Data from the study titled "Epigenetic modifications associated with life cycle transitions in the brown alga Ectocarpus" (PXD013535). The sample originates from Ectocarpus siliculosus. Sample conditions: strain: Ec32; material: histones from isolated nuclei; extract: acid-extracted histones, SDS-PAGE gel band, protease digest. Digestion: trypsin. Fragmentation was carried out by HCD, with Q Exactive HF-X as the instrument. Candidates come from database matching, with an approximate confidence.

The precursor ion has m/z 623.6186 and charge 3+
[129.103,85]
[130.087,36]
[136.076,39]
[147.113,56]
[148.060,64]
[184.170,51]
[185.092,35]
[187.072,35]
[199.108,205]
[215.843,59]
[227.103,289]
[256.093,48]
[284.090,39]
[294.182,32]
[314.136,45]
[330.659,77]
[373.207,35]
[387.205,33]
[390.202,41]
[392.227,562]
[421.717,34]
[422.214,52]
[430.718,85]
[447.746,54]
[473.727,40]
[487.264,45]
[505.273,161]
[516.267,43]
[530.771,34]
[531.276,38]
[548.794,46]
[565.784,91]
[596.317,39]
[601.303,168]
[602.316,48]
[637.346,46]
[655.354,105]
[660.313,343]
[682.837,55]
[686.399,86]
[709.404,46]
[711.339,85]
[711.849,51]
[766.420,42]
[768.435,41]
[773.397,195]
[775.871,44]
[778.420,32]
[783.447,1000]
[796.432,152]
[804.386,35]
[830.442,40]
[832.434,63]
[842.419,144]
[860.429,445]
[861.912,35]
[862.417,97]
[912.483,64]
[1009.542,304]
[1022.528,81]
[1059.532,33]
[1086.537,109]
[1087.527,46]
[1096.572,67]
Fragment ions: 136.076 Y immonium; 148.060 y1; 473.727 b8++; 565.784 b10++; 601.303 b11++; 682.837 b12++; 711.339 b13++; 775.871 b14++; 804.386 b15++; 1059.532 b9
Candidate peptides:
1. LGEKHDEHIAAYGEGNE (confidence 0.90)
Modified residues: none
Mass error: +0.2 ppm
Intensity explained: 10%
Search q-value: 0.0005
Neutral mass: 1867.834 Da
Stretches of unproven order: L1-H8